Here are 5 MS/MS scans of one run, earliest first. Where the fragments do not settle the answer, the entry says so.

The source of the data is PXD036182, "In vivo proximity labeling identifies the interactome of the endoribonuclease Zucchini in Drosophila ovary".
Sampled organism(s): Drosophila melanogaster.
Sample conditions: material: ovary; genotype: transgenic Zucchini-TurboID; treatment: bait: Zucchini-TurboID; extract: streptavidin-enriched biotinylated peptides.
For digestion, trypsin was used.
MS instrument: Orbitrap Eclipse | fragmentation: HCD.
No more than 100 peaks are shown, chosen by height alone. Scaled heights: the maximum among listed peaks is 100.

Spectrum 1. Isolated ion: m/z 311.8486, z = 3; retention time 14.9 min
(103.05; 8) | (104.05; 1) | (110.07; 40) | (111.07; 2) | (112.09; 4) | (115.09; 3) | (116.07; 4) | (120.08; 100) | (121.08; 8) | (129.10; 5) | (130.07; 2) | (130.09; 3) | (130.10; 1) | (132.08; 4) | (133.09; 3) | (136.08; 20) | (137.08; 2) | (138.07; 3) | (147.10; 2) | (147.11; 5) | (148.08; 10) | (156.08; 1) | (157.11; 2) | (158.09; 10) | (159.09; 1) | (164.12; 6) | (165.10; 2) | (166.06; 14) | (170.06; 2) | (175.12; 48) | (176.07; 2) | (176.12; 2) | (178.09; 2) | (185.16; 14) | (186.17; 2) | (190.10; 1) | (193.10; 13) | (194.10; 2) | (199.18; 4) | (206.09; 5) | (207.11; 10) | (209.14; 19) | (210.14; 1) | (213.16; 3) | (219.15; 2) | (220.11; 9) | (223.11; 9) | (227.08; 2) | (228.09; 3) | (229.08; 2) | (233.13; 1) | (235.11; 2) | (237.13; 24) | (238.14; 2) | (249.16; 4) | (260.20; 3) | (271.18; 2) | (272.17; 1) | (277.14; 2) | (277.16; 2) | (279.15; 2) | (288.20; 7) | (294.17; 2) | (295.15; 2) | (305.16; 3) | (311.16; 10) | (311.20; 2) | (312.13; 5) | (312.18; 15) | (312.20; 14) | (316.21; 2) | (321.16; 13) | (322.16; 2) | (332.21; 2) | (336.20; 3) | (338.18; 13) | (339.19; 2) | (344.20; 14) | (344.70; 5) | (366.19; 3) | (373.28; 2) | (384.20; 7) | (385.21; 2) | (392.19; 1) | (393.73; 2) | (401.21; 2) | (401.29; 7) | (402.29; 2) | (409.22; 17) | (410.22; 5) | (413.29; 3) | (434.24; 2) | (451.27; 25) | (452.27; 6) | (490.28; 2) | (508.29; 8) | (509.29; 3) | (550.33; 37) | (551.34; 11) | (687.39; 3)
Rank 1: FVHVIYR (prob. 0.99)
Fragment ions:
110.07  immonium H
111.07  immonium H M+1
112.09  immonium R-NH3
120.08  immonium F
121.08  immonium F M+1
136.08  immonium Y
137.08  immonium Y M+1
157.11  y1-H2O
158.09  y1-NH3
175.12  y1
176.12  y1 M+1
185.16  internal VI-CO
186.17  internal VI-CO M+1
209.14  internal VH-CO
210.14  internal VH-CO M+1
213.16  internal VI
219.15  a2
237.13  internal VH
238.14  internal VH M+1
249.16  internal IY-CO
277.16  internal IY
321.16  y2-NH3
322.16  y2-NH3 M+1
336.20  internal VHV
338.18  y2
339.19  y2 M+1
344.20  y5²⁺
344.70  y5²⁺ M+1
366.19  b3-H2O
384.20  b3
385.21  b3 M+1
434.24  y3-NH3
451.27  y3
452.27  y3 M+1
550.33  y4
551.34  y4 M+1
687.39  y5

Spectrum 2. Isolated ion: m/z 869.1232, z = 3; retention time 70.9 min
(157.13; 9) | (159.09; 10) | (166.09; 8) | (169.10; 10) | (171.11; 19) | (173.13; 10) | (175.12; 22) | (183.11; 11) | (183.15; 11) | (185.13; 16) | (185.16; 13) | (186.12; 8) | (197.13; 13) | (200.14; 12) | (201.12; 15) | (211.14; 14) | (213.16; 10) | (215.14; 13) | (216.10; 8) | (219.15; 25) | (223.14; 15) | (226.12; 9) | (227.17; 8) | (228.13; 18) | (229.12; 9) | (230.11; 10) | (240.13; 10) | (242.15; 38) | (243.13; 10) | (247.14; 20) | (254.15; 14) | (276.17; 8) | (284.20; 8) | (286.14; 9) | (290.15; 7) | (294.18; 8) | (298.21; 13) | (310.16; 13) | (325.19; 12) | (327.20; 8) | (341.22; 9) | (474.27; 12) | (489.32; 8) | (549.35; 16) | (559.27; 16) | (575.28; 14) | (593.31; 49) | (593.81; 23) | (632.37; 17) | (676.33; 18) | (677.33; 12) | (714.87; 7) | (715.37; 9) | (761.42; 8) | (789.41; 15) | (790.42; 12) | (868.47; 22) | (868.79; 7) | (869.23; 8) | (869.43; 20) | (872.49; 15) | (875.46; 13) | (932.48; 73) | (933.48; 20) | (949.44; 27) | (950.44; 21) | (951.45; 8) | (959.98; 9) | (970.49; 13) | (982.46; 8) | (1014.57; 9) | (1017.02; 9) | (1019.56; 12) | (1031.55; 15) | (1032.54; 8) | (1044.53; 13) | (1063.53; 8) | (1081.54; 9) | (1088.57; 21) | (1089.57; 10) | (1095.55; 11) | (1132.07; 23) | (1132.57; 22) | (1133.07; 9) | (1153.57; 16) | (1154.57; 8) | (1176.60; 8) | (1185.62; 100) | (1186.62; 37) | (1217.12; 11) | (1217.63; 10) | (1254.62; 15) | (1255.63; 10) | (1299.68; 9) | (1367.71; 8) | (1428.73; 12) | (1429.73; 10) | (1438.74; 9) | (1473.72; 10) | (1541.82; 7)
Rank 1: FVINIAVDFISSNPGVGNEGSVITR (prob. 0.99)
Fragment ions:
175.12  y1
186.12  y3-H2O²⁺
219.15  a2
247.14  b2
254.15  internal PGV
276.17  y2
284.20  internal IAV
286.14  internal AVD
327.20  internal VIN
341.22  internal INI
474.27  b4
593.31  y12²⁺
593.81  y12²⁺ M+1
632.37  y6
761.42  y7
872.49  b8
875.46  y8
932.48  y9
933.48  y9 M+1
1019.56  b9
1031.55  y10
1088.57  y11
1089.57  y11 M+1
1185.62  y12
1186.62  y12 M+1
1473.72  y15

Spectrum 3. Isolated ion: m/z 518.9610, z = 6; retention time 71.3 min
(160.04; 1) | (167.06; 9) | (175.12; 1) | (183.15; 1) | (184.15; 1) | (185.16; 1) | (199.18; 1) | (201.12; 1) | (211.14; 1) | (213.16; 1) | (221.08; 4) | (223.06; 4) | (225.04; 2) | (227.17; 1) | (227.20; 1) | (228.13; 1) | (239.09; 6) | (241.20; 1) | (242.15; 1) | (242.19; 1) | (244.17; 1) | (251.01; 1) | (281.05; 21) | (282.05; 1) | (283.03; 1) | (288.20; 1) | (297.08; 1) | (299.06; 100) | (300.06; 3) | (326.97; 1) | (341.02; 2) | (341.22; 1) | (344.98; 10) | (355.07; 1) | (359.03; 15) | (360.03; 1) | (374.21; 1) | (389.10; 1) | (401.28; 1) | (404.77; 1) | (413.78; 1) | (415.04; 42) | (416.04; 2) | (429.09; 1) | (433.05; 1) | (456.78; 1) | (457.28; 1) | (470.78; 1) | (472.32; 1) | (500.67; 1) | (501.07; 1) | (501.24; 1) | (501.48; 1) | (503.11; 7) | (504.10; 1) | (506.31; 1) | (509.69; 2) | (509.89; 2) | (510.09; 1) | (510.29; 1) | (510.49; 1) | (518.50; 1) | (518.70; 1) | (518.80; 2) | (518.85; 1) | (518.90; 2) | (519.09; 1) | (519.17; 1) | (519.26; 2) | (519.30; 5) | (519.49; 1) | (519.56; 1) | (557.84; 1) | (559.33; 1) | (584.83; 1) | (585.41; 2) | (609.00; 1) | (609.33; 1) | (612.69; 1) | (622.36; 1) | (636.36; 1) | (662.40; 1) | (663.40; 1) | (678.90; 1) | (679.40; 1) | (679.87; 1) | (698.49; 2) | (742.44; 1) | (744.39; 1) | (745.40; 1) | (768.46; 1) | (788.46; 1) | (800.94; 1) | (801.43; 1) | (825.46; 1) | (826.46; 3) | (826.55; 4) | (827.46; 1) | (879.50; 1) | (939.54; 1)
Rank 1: KLDDKNLLVEVQLLESKTYHALSNLPK (prob. 0.60)
Fragment ions:
242.19  b2
244.17  y2
470.78  b8²⁺
584.83  b10²⁺
636.36  y11²⁺
679.87  y12²⁺
742.44  y7
744.39  y13²⁺
800.94  y14²⁺
801.43  y14²⁺ M+1
879.50  y8
Apparently also in the isolation window: VLQLLAILR/2 at m/z 519.86, with y1 175.12, b2 213.16, y2 288.20, b3 341.22, y3 401.28, y4 472.32, y5 585.41, y6 698.49, y7 826.55

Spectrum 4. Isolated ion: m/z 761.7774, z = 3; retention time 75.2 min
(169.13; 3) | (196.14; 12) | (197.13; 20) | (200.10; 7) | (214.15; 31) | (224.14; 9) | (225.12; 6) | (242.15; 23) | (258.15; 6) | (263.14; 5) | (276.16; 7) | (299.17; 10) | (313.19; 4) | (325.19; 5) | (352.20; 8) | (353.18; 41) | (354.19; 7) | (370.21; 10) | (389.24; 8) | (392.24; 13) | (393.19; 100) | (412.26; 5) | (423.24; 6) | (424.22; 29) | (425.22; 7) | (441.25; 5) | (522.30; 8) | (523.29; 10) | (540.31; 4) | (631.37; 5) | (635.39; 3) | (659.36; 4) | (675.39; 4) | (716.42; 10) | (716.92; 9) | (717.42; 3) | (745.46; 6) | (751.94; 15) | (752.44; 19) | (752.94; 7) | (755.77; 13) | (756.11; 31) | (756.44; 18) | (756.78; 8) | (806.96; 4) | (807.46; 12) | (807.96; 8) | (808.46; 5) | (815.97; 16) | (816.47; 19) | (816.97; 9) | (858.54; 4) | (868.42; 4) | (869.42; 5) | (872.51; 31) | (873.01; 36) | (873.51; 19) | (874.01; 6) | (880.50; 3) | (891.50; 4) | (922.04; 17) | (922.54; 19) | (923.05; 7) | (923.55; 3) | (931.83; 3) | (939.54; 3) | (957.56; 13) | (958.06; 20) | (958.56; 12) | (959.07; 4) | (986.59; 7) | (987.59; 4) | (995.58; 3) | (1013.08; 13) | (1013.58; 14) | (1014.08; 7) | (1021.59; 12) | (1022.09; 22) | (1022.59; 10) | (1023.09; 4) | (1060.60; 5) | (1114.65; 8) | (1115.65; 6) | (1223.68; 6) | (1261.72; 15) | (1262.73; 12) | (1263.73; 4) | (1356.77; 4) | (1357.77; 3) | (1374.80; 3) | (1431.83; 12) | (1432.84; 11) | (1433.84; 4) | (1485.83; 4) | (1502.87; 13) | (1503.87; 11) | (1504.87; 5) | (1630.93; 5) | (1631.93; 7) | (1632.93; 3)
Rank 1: QIQAVIQAGIFQQLRTVLEK (prob. 0.99)
Fragment ions:
200.10  internal QA
214.15  a2
224.14  b2-H2O
225.12  b2-NH3
242.15  b2
258.15  y2-H2O
276.16  y2
299.17  internal QAV
313.19  internal IQA
352.20  b3-H2O
353.18  b3-NH3
354.19  b3-NH3 M+1
370.21  b3
389.24  y3
412.26  internal IQAV
423.24  b4-H2O
424.22  b4-NH3
425.22  b4-NH3 M+1
441.25  b4
522.30  b5-H2O
523.29  b5-NH3
540.31  b5
631.37  y10²⁺
635.39  b6-H2O
716.42  y12²⁺
716.92  y12²⁺ M+1
717.42  y12²⁺ M+2
745.46  y6
751.94  y13²⁺
752.44  y13²⁺ M+1
752.94  y13²⁺ M+2
755.77  prec-H2O³⁺
756.11  prec-NH3³⁺
756.44  prec-NH3³⁺ M+1
756.78  prec-NH3³⁺ M+2
806.96  y14-H2O²⁺
807.46  y14-NH3²⁺
807.96  y14-NH3²⁺ M+1
808.46  y14-NH3²⁺ M+2
815.97  y14²⁺
816.47  y14²⁺ M+1
816.97  y14²⁺ M+2
858.54  y7
872.51  y15²⁺
873.01  y15²⁺ M+1
873.51  y15²⁺ M+2
874.01  y15²⁺ M+3
891.50  b9-H2O
922.04  y16²⁺
922.54  y16²⁺ M+1
923.05  y16²⁺ M+2
923.55  y16²⁺ M+3
939.54  b17-NH3²⁺
957.56  y17²⁺
958.06  y17²⁺ M+1
958.56  y17²⁺ M+2
959.07  y17²⁺ M+3
986.59  y8
987.59  y8 M+1
995.58  b18-H2O²⁺
1013.08  y18-NH3²⁺
1013.58  y18-NH3²⁺ M+1
1014.08  y18-NH3²⁺ M+2
1021.59  y18²⁺
1022.09  y18²⁺ M+1
1022.59  y18²⁺ M+2
1023.09  y18²⁺ M+3
1060.60  b19-NH3²⁺
1114.65  y9
1115.65  y9 M+1
1261.72  y10
1262.73  y10 M+1
1263.73  y10 M+2
1374.80  y11
1431.83  y12
1432.84  y12 M+1
1433.84  y12 M+2
1485.83  y13-NH3
1502.87  y13
1503.87  y13 M+1
1504.87  y13 M+2
1630.93  y14
1631.93  y14 M+1
1632.93  y14 M+2

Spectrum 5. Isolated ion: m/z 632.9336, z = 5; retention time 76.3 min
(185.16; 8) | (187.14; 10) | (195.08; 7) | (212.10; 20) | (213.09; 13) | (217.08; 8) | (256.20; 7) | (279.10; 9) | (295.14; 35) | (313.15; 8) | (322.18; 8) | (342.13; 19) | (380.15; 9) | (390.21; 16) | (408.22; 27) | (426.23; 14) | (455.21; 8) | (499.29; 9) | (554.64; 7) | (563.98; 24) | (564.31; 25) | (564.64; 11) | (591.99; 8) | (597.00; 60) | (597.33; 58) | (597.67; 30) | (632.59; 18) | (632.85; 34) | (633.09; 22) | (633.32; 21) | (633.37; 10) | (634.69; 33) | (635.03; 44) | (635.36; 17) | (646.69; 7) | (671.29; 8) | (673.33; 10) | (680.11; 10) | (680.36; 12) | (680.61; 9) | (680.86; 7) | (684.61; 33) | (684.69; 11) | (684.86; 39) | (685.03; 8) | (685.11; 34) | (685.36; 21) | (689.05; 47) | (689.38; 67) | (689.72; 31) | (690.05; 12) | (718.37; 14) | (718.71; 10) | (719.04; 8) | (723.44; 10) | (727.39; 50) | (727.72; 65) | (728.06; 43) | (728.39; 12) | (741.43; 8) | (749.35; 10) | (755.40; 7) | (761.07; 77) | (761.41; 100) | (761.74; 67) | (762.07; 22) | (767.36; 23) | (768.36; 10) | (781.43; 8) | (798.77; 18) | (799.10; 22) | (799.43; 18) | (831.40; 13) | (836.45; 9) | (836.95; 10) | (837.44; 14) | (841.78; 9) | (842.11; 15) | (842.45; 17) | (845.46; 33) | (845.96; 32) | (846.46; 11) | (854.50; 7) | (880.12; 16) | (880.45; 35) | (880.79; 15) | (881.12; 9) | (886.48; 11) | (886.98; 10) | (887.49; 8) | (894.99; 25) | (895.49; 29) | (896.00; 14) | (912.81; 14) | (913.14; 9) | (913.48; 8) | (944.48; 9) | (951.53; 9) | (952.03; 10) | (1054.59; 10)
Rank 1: NPTIPDELTDYIVGAYVELRREARNQK (prob. 0.99)
Fragment ions:
195.08  b2-NH3
212.10  b2
213.09  internal PD
217.08  internal TD
279.10  internal DY
295.14  b3-H2O
313.15  b3
342.13  internal PDE
380.15  internal TDY
408.22  b4-H2O
426.23  b4
455.21  internal IPDE
563.98  y14³⁺
564.31  y14³⁺ M+1
564.64  y14³⁺ M+2
597.00  y15³⁺
597.33  y15³⁺ M+1
597.67  y15³⁺ M+2
634.69  y16³⁺
635.03  y16³⁺ M+1
635.36  y16³⁺ M+2
671.29  internal PDELTD
689.05  y17³⁺
689.38  y17³⁺ M+1
689.72  y17³⁺ M+2
690.05  y17³⁺ M+3
727.39  y18³⁺
727.72  y18³⁺ M+1
728.06  y18³⁺ M+2
728.39  y18³⁺ M+3
749.35  b7-H2O
761.07  y19³⁺
761.41  y19³⁺ M+1
761.74  y19³⁺ M+2
762.07  y19³⁺ M+3
767.36  b7
768.36  b7 M+1
781.43  y12²⁺
798.77  y20³⁺
799.10  y20³⁺ M+1
799.43  y20³⁺ M+2
836.95  y14-NH3²⁺
837.44  y14-NH3²⁺ M+1
841.78  y21³⁺
842.11  y21³⁺ M+1
842.45  y21³⁺ M+2
845.46  y14²⁺
845.96  y14²⁺ M+1
846.46  y14²⁺ M+2
880.12  y22³⁺
880.45  y22³⁺ M+1
880.79  y22³⁺ M+2
881.12  y22³⁺ M+3
886.48  y15-NH3²⁺
886.98  y15-NH3²⁺ M+1
887.49  y15-NH3²⁺ M+2
894.99  y15²⁺
895.49  y15²⁺ M+1
896.00  y15²⁺ M+2
951.53  y16²⁺
952.03  y16²⁺ M+1